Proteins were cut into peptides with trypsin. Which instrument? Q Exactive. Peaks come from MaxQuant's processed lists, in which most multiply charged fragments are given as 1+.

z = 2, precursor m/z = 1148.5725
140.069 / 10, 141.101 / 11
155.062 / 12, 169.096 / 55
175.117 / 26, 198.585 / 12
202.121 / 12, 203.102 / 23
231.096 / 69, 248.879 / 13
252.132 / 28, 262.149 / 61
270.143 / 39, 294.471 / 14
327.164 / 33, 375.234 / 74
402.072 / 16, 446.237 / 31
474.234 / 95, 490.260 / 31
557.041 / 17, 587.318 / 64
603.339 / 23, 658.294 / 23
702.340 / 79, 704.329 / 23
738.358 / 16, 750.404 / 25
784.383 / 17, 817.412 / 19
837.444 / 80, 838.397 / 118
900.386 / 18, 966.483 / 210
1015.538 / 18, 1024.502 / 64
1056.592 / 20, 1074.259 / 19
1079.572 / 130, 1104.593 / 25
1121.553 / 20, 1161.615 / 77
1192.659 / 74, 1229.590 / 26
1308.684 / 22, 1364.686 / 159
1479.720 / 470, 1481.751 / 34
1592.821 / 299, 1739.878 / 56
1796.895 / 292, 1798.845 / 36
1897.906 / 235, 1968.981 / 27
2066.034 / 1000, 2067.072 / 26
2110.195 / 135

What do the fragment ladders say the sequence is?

The 2+ precursor ion, m/z 1148.5725, has neutral mass 2295.130 Da.

With water plus a proton (19.018) as the starting point, the y ladder from the C-terminus reads:
y1 175.117: +156.099 = R
y2 262.149: +87.032 = S
y3 375.234: +113.085 = L/I
y4 490.260: +115.026 = D
y5 603.339: +113.079 = L/I
y6 750.404: +147.065 = F
y7 837.444: +87.040 = S
y8 966.483: +129.039 = E
y9 1079.572: +113.089 = L/I
y10 1192.659: +113.087 = L/I
y? 1479.720: +287.061 = a gap that this step does not resolve
y? 1592.821: +113.101 = L/I
y? 1739.878: +147.057 = F
y? 1796.895: +57.017 = G
y? 1968.981: +172.086 = maybe A + T; order not shown
y? 2066.034: +97.053 = P
Step from the final y ion to the whole peptide (MH+): 230.10 = maybe E + T, or M + V; order not shown

b series (read from the N-terminus; start 1.007, a proton):
b2 231.096: +230.089 = maybe E + T; order not shown
b? 704.329: +473.233 = a gap that this step does not resolve
b? 817.412: +113.083 = L/I

Reading, N- to C-terminus: [230.089 Da]P[172.086 Da]GFL[287.061 Da]LLESFLDLSR (unresolved stretches are given as masses). L is written for L/I.

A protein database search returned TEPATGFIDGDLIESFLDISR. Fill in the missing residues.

- TE: calculated 230.090, observed 230.089
- AT: calculated 172.085, observed 172.086
- DGD: calculated 287.075, observed 287.061
Calculated mass 2295.127 Da; observed 2295.130 Da.

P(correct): 99%
Peak labels: 175.117 = y1 | 262.149 = y2 | 375.234 = y3 | 490.260 = y4 | 603.339 = y5 | 750.404 = y6 | 837.444 = y7 | 966.483 = y8 | 1079.572 = y9 | 1192.659 = y10 | 1364.686 = y12 | 1479.720 = y13 | 1592.821 = y14 | 1739.878 = y15 | 1796.895 = y16 | 1968.981 = y18 | 2066.034 = y19 | 231.096 = b2 | 704.329 = b7 | 817.412 = b8 | 1024.502 = y19-H2O 2+ | 203.102 = a2 | 141.101 = internal PA-CO | 169.096 = internal PA | 252.132 = internal PAT-H2O | 270.143 = internal PAT | 327.164 = internal PATG | 474.234 = internal PATGF | 587.318 = internal PATGFI